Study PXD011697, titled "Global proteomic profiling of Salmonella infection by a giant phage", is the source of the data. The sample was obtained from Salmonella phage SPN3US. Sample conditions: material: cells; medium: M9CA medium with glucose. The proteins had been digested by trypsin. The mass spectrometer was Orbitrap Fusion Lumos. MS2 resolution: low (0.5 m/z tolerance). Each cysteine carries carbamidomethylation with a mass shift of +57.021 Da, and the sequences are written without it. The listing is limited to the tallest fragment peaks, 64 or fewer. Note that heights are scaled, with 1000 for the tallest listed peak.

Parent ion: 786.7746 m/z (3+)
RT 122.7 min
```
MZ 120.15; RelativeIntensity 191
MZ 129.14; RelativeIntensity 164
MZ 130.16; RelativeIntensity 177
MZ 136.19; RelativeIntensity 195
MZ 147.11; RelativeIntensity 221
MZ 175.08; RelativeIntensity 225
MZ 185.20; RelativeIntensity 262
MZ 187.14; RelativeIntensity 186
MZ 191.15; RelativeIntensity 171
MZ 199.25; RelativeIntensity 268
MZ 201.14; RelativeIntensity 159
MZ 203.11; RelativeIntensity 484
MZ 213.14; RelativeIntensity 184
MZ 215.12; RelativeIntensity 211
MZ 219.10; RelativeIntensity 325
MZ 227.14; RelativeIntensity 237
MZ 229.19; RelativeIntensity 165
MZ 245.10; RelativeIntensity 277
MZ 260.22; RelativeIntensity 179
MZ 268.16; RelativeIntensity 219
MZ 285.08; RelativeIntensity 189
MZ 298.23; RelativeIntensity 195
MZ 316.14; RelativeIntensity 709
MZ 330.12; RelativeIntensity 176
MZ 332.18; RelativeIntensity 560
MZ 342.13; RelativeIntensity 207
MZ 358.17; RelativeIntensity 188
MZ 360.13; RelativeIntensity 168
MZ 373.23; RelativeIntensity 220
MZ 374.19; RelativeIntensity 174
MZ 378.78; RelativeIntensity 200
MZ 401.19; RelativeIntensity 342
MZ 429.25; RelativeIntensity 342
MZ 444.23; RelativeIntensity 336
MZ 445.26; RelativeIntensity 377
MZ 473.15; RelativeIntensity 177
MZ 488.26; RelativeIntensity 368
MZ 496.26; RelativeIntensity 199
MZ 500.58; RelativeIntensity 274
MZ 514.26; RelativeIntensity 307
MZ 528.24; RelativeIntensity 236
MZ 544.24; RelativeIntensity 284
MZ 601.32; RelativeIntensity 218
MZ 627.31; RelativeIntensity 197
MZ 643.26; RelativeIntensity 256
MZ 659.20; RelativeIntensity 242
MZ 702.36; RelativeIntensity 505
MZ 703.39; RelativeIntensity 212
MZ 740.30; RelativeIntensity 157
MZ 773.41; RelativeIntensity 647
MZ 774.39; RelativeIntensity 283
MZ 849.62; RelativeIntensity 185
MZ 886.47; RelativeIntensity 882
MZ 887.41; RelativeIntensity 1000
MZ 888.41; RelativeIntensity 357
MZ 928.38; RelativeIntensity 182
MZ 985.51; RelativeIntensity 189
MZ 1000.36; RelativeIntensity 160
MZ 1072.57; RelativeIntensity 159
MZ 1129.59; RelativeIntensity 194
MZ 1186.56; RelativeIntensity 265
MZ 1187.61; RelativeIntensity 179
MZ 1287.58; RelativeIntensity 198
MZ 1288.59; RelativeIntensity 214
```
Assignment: MALIVDPM(+15.99)LATGGSVIATIDLLK (0.50); alternatively M(+15.99)ALIVDPMLATGGSVIATIDLLK (0.50)
Fragment ions, assuming the first:
* 147.11 = y1
* 260.22 = y2
* 373.23 = y3
* 187.14 = y3(2+)
* 488.26 = y4
* 601.32 = y5
* 702.36 = y6
* 773.41 = y7
* 886.47 = y8
* 985.51 = y9
* 1072.57 = y10
* 1129.59 = y11
* 1186.56 = y12
* 1287.58 = y13
* 203.11 = b2
* 316.14 = b3
* 429.25 = b4
* 528.24 = b5
* 643.26 = b6
* 740.30 = b7
* 887.41 = b8
* 1000.36 = b9
* 129.14 = y1-18
* 849.62 = y17-18(2+)
* 175.08 = a2
* 401.19 = a4
* 444.23 = y8(2+) or b8(2+)
* 703.39 = y6 isotope
* 774.39 = y7 isotope
* 888.41 = b8 isotope
* 1187.61 = y12 isotope